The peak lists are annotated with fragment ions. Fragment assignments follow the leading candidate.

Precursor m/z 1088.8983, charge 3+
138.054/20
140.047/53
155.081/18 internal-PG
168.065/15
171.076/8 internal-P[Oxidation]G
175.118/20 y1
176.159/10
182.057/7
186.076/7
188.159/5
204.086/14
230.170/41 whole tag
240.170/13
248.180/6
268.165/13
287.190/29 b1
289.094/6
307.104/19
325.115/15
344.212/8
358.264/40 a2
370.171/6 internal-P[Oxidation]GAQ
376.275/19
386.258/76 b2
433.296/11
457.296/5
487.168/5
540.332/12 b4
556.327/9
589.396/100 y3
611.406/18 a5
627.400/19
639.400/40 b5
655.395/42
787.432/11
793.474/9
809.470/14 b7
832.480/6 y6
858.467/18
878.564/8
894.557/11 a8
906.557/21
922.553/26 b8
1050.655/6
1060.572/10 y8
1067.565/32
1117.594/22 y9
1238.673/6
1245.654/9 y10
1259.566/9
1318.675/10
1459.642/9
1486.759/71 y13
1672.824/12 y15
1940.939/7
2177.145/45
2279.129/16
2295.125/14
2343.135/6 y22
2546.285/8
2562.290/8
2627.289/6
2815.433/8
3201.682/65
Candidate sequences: {"[TMT6plex]-GVPGVP[Oxidation]GIP[Oxidation]GLAGMQGEP[Oxidation]GAQGPMGADGK[TMT6plex]R": 0.25, "[TMT6plex]-GVP[Oxidation]GVPGIP[Oxidation]GLAGMQGEP[Oxidation]GAQGPMGADGK[TMT6plex]R": 0.10}
Observed mass: 3263.673 Da

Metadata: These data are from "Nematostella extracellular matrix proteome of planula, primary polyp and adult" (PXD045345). The sample under study is from Nematostella vectensis. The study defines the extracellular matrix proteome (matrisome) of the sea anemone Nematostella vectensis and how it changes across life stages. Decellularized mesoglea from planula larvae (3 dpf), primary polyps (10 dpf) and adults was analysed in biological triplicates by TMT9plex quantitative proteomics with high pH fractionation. Sample conditions: material: decellularized mesoglea (extracellular matrix). The sample was digested using trypsin. Measured on Q Exactive.